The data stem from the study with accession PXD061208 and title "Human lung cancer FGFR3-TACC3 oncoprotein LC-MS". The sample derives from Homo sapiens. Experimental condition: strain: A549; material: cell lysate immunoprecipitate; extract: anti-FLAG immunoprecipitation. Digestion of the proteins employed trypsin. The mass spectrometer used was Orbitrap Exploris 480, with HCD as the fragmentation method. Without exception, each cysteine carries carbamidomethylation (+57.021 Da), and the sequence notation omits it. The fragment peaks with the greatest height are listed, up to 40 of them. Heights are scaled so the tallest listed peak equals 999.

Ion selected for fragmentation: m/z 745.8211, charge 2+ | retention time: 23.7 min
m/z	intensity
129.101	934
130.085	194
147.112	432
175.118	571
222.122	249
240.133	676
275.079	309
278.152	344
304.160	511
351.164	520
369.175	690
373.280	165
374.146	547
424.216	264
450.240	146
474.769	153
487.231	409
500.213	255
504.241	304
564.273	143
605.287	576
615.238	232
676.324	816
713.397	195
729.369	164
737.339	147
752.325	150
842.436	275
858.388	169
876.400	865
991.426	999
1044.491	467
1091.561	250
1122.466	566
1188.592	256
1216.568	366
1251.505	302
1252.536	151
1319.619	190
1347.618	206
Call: [-17.0265]-QKEMDEAATAEER
Chance of being right: 0.99
Mods: cyclisation to pyroglutamate on the N-terminus; Molecular formula: C59H95N17O26S; Calculated monoisotopic mass: 1489.6355 Da; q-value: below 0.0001; Residues the ladder does not order: Q1-K2, E6-A7, A10-E11
Ions assigned:
991.426: y(9)
876.400: y(8)
676.324: y(6)
369.175: b(3)
240.133: b(2)
605.287: y(5)
175.118: y(1)
1122.466: y(10)
351.164: b(3)-H2O
304.160: y(2)
504.241: y(4)
1251.505: y(11)
500.213: b(4)
222.122: b(2)-H2O
615.238: b(5)
858.388: y(8)-H2O